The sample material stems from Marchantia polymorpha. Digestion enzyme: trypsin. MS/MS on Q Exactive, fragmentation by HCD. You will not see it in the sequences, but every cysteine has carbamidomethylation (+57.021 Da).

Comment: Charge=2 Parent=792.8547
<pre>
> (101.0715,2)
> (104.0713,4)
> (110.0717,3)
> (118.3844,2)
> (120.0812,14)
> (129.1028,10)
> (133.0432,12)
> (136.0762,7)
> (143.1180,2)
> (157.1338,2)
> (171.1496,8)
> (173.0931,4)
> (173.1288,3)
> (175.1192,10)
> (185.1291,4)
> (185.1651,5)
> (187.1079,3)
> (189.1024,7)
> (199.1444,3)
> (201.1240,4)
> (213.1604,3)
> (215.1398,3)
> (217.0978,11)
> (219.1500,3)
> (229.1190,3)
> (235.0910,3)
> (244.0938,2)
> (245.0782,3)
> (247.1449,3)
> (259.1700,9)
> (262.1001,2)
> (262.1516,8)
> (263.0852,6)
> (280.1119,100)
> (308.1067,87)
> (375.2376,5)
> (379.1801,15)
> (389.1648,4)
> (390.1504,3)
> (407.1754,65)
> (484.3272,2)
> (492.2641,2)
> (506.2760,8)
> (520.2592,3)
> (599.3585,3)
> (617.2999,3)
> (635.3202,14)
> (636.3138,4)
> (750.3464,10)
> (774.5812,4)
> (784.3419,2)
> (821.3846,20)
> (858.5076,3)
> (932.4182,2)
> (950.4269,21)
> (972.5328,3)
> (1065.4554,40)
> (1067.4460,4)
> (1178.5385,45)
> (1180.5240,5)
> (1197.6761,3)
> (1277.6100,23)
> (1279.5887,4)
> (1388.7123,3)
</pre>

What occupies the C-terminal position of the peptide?
Arginine, symbol R.

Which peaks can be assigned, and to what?
175.12 y(1) +R | 262.15 y(2) +S | 375.24 y(3) +L | 506.28 y(4) +M | 635.32 y(5) +E | 750.35 y(6) +D | 821.38 y(7) +A | 950.43 y(8) +E | 1065.46 y(9) +D | 1178.54 y(10) +L | 1277.61 y(11) +V | 308.11 b(2) +CF | 407.18 b(3) +V | 520.26 b(4) +L | 932.42 y(8)-H2O | 389.16 b(3)-H2O | 133.04 a(1) | 280.11 a(2) | 379.18 a(3) | 492.26 a(4) | 784.34 parent-NH3++ | 173.13 internal LS-CO | 185.17 internal VL-CO | 201.12 internal LS | 213.16 internal VL | 219.15 internal FV-CO | 229.12 internal LD | 245.08 internal DE | 247.14 internal FV | 120.08 immonium F

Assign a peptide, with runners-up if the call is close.
1. CFVLDEADEMLSR [secure]

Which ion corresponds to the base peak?
That's a(2) at m/z 280.1119, in other words the first 2 residues (CF), charge 1+, minus CO.

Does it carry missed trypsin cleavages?
There are none.